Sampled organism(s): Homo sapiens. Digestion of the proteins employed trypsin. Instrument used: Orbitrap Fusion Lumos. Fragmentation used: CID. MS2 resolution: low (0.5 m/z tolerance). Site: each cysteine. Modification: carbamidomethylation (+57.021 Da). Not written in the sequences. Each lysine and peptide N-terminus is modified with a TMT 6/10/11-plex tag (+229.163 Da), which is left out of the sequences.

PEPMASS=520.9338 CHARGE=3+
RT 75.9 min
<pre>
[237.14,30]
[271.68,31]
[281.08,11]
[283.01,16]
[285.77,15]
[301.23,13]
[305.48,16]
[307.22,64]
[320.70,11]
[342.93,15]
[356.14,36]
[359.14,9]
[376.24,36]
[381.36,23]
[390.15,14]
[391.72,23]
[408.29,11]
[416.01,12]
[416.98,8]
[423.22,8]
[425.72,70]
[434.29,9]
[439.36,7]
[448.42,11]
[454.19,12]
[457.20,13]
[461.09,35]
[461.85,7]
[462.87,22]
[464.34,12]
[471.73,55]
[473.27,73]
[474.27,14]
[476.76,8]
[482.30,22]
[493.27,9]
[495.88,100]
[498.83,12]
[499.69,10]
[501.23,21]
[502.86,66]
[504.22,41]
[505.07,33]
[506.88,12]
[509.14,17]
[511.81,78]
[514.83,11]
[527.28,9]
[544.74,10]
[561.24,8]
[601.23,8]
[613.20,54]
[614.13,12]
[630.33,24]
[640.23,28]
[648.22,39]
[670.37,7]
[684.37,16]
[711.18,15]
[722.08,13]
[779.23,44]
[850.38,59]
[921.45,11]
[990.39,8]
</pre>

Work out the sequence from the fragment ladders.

The neutral mass is 1559.780 Da for the 3+ precursor at m/z 520.9338.

y-ion series, C-terminus onward, starting at 19.018 (water plus a proton):
y1 376.24: +357.22 = K(+229.16)
y2 473.27: +97.03 = P
y(n) 640.23: +166.96 = a gap that this step does not resolve
y(n) 711.18: +70.95 = A
The last y ion falls 849.61 short of MH+, which corresponds to a gap that this step does not resolve

The b series goes from the N-terminus, and its starting value is a proton (1.007):
b(n) 561.24: +560.23 = a gap that this step does not resolve
b(n) 648.22: +86.98 = S
b(n) 779.23: +131.01 = M
b(n) 850.38: +71.15 = A
b(n) 921.45: +71.07 = A
From: last b ion; to: whole peptide (MH+ - H2O); difference: 621.33 = a gap that this step does not resolve

Reading, N- to C-terminus: [560.23 Da]SMAA[166.96 Da]PK (unresolved stretches are given as masses).

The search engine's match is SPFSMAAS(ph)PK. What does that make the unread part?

(tmt)-SPF weighs 560.316, for the gap of 560.23.
S(ph) weighs 166.998, for the gap of 166.96.
Peptide mass: 1559.782 Da (calculated).

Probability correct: 99%
Assigned peaks: 376.24: y1; 473.27: y2; 237.14: y2^2; 640.23: y3; 320.70: y3^2; 711.18: y4; 356.14: y4^2; 391.72: y5^2; 457.20: y6^2; 561.24: b3; 648.22: b4; 779.23: b5; 390.15: b5^2; 850.38: b6; 425.72: b6^2; 921.45: b7; 461.09: b7^2; 359.14: y1-NH3; 271.68: y3-H3PO4^2; 307.22: y4-H3PO4^2; 684.37: y5-H3PO4; 408.29: y6-H3PO4^2; 381.36: b5-H2O^2; 990.39: b8-H3PO4; 495.88: b8-H3PO4^2; 544.74: b8^2 or b9-H3PO4^2; 514.83: p-H2O^3; 474.27: y2 iso1